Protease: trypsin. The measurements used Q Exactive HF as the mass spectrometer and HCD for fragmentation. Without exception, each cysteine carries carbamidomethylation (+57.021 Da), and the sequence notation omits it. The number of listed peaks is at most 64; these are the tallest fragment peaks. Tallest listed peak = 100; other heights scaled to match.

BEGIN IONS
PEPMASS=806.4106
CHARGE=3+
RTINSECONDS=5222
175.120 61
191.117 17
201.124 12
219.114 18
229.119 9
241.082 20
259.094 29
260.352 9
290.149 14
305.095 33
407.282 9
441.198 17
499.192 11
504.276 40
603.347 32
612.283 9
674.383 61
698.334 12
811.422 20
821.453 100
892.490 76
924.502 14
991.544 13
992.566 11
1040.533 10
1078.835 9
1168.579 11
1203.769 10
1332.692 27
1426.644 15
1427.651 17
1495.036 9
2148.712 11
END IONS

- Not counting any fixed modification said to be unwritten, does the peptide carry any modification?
  Yes: cyclisation to pyroglutamate on the N-terminus.

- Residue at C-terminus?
  Arginine [R].

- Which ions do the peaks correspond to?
  - 175.120: y1 +R
- 290.149: y2 +D
- 504.276: y4 +TL
- 603.347: y5 +V
- 674.383: y6 +A
- 821.453: y7 +F
- 892.490: y8 +A
- 991.544: y9 +V
- 441.198: b4
- 698.334: b6 +KE
- 811.422: b7 +I
- 924.502: b8 +L
- 1168.579: b10 +DE
- 1426.644: b12 +EE
- 191.117: int. AF-CO
- 201.124: int. VT
- 219.114: int. AF
- 229.119: int. DI
- 241.082: int. EE-H2O
- 259.094: int. EE
- 1427.651: b12 isotope

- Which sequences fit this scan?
  [Gln->pyro-Glu]-QTDIKEILDEEEVAFAVTLDR, confident

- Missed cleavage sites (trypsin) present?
  1: after K5.

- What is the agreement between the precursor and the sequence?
  By calculation the m/z is 806.4076, which means an error of +3.7 ppm.